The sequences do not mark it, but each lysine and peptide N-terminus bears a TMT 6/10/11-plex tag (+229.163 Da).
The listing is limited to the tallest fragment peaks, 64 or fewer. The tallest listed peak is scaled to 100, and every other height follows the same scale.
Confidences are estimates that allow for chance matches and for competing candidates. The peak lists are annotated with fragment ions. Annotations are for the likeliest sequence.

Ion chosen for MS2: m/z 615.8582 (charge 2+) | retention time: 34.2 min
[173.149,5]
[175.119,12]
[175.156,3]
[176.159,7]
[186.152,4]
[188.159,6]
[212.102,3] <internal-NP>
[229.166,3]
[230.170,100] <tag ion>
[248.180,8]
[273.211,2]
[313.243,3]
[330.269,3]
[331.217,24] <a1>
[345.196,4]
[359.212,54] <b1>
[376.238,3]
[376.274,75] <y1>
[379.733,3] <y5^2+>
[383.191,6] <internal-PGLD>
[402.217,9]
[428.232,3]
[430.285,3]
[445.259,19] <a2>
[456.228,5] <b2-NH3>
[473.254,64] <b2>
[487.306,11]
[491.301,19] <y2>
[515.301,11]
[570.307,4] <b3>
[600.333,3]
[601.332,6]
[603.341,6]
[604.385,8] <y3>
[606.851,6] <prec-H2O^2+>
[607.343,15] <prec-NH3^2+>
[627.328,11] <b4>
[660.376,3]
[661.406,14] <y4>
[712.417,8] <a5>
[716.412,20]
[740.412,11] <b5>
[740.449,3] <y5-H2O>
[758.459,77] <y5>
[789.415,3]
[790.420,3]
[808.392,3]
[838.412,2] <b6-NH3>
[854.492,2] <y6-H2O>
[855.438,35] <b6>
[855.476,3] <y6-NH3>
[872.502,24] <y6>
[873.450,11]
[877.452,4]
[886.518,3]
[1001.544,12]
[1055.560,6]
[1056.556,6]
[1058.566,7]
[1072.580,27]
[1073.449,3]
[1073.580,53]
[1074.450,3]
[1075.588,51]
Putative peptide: ENPGLDK (0.99)
PTMs: only the fixed ones; Chemical formula: C48[13C]8H93N11[15N]2O17; Theoretical neutral mass: 1229.7021 Da; Error: -0.2 ppm; Intensity explained: 64%; Bonds covered: 6 of 6; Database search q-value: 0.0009; Taxon: Drosophila melanogaster; Measured neutral mass: 1229.702 Da

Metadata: Sample organism: Drosophila melanogaster. The sample: run type: fraction series; strain: w1118; material: thorax (skeletal muscle), male; mixed conditions: age 1 week and 8 weeks; fraction: 4. Proteins were digested with trypsin. How were the spectra acquired? On Orbitrap Fusion, using HCD.